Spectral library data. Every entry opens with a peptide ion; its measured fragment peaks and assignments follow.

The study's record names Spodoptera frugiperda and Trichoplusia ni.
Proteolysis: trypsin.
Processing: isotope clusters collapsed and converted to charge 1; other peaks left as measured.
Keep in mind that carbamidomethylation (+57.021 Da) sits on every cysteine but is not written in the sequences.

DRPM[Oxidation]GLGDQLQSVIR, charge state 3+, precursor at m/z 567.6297
- 110.072|0.265
- 120.081|0.700
- 127.050|0.073
- 129.102|0.272
- 130.086|0.109
- 133.061|0.076
- 136.076|0.209
- 143.118|0.097 (int. GL-CO)
- 147.113|0.161
- 157.134|0.074
- 158.092|0.089 (y(1)-NH3)
- 171.113|0.110 (int. GL)
- 173.056|0.152 (int. GD)
- 173.128|0.115
- 175.119|0.610 (y(1))
- 185.165|0.076
- 191.118|0.476
- 197.128|0.115
- 201.123|0.109
- 219.113|0.121
- 223.155|0.258
- 242.150|0.072 (int. QL)
- 244.093|0.082 (int. DQ)
- 247.075|0.096
- 251.150|0.134
- 255.108|0.202 (b(2)-NH3)
- 261.157|0.132
- 263.103|0.078
- 271.176|0.174 (y(2)-NH3)
- 272.135|0.201 (b(2))
- 286.140|0.105 (int. LGD)
- 288.203|0.261 (y(2))
- 301.113|0.075 (int. GDQ)
- 325.187|0.076
- 357.225|0.122
- 372.186|0.123
- 387.271|0.151 (y(3))
- 474.304|0.797 (y(4))
- 509.250|0.073 (b(5)-CH4SO)
- 516.223|0.112 (b(4))
- 520.255|0.119
- 539.366|0.573
- 546.290|0.092
- 573.244|0.475 (b(5))
- 584.352|0.255 (y(5)-H2O)
- 585.339|0.244 (y(5)-NH3)
- 594.335|0.130
- 602.362|1.000 (y(5))
- 633.338|0.109
- 645.359|0.111
- 658.333|0.368 (y(12)-NH3++)
- 679.351|0.108 (b(7)-CH4SO)
- 686.328|0.279 (b(6))
- 715.446|0.402 (y(6))
- 743.349|0.174 (b(7))
- 794.378|0.342 (b(8)-CH4SO)
- 803.445|0.088
- 826.478|0.135 (y(7)-NH3)
- 858.376|0.457 (b(8))
- 883.528|0.082
- 918.469|0.124
- 922.438|0.173 (b(9)-CH4SO)
- 986.434|0.402 (b(9))
- 1015.556|0.079 (y(9))
Posterior probability: 0.99

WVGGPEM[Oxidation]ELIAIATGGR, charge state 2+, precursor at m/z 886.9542
- 110.072|0.079
- 120.081|0.178
- 127.087|0.069 (int. GP-CO)
- 129.102|0.084
- 130.065|0.179
- 136.076|0.194
- 147.113|0.062
- 155.082|0.056 (int. GP)
- 159.091|0.287 (W immonium)
- 170.060|0.132
- 175.119|0.232 (y(1))
- 183.055|0.084
- 186.128|0.115
- 187.087|0.077
- 199.107|0.096 (int. PE-CO)
- 201.123|0.058
- 211.144|0.064
- 212.103|0.087 (int. GGP)
- 213.139|0.100
- 215.139|0.068 (int. EL-CO)
- 227.102|0.194 (int. PE)
- 241.133|0.343
- 243.134|0.155 (int. EL)
- 258.161|0.803 (a(2))
- 269.127|0.071
- 277.086|0.063 (int. EM[Oxidation])
- 284.122|0.057 (int. GPE)
- 286.155|0.135 (b(2))
- 289.162|0.176 (y(3))
- 298.155|0.061
- 302.098|0.091
- 341.144|0.064 (int. GGPE)
- 373.181|0.053 (y(4)-NH3)
- 374.138|0.142 (int. PEM[Oxidation])
- 390.209|0.256 (y(4))
- 415.183|0.066
- 424.180|0.055
- 461.247|0.674 (y(5))
- 503.181|0.064 (int. PEM[Oxidation]E)
- 553.223|0.064
- 574.331|0.332 (y(6))
- 616.264|0.063 (int. PEM[Oxidation]EL)
- 645.367|1.000 (y(7))
- 666.308|0.071
- 730.304|0.071
- 745.348|0.075
- 758.452|0.722 (y(8))
- 779.386|0.136
- 784.427|0.058
- 871.535|0.483 (y(9))
- 982.562|0.087 (y(10)-H2O)
- 1000.578|0.467 (y(10))
- 1083.616|0.277 (y(11)-CH4SO)
- 1130.634|0.088
- 1142.565|0.053
- 1147.612|0.177 (y(11))
- 1212.651|0.089 (y(12)-CH4SO)
- 1309.707|0.243 (y(13)-CH4SO)
- 1366.730|0.149 (y(14)-CH4SO)
- 1373.705|0.103 (y(13))
- 1373.721|0.083
- 1423.753|0.751 (y(15)-CH4SO)
- 1487.760|0.094 (y(15))
- 1488.744|0.081
Posterior probability: 0.99